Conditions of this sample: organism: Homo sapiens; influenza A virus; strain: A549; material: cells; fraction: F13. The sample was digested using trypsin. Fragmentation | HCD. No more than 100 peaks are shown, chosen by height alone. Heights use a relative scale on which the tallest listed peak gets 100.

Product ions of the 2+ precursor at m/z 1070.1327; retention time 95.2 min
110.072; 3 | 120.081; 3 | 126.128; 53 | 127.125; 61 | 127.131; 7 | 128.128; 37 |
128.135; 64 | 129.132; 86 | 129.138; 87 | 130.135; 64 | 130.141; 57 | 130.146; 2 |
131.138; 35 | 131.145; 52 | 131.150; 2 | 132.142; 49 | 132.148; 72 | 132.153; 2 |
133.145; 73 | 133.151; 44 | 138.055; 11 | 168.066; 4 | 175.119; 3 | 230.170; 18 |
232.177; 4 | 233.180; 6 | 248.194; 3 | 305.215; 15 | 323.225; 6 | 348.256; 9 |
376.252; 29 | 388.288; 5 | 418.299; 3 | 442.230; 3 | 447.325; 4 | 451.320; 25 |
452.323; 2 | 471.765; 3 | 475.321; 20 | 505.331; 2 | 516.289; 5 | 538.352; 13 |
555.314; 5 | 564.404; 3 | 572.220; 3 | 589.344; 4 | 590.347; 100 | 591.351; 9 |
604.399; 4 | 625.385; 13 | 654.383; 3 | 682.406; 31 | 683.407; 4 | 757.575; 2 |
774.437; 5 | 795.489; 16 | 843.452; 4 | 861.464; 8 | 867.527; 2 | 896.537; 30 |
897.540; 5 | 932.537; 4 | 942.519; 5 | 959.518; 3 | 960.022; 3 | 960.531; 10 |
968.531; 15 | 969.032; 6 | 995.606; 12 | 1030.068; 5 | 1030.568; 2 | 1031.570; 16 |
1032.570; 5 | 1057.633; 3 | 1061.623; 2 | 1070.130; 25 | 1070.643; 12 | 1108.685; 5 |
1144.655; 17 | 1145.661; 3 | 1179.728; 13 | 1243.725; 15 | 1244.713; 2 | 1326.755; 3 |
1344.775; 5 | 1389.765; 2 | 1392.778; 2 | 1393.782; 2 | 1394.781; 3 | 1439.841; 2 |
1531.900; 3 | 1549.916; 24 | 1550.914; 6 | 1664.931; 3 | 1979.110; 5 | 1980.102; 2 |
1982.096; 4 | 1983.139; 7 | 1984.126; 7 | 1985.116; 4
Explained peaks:
451.320 → y1+ +K[TMTpro]
538.352 → y2+ +S
625.385 → y3+ +S
682.406 → y4+ +G
795.489 → y5+ +L
896.537 → y6+ +T
995.606 → y7+ +V
1108.685 → y8+ +L
1179.728 → y9+ +A
1549.916 → y13+
1664.931 → y14+ +D
376.252 → b1+ +[TMTpro]-A
475.321 → b2+ +V
590.347 → b3+ +D
774.437 → b5+ +PS
861.464 → b6+ +S
960.531 → b7+ +V
1031.570 → b8+ +A
1144.655 → b9+ +L
1243.725 → b10+ +V
1344.775 → b11+ +T
1531.900 → y13-H2O+
843.452 → b6-H2O+
942.519 → b7-H2O+
1326.755 → b11-H2O+
1439.841 → b12-H2O+
348.256 → a1+
447.325 → a2+
932.537 → a7+
1061.623 → precursor-NH3++
1070.130 → precursor++
442.230 → internal PSSVA
555.314 → internal PSSVAL
305.215 → whole tag
126.128 → reporter
127.125 → reporter
127.131 → reporter
128.128 → reporter
128.135 → reporter
129.132 → reporter
129.138 → reporter
130.135 → reporter
130.141 → reporter
130.146 → reporter
131.138 → reporter
131.145 → reporter
131.150 → reporter
132.142 → reporter
132.148 → reporter
132.153 → reporter
133.145 → reporter
133.151 → reporter
452.323 → y1+ 13C
591.351 → b3+ 13C
683.407 → y4+ 13C
897.540 → y6+ 13C
1032.570 → b8+ 13C
1145.661 → b9+ 13C
1550.914 → y13+ 13C
Candidates, best first:
* [TMTpro]-AVDPSSVALVTLGSSK[TMTpro], almost certain, 99%
Theoretical neutral mass: 2138.2444 Da; Share of listed intensity explained: 88%; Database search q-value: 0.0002; Organism: Homo sapiens; Order not fixed by the main ion series: P4-S5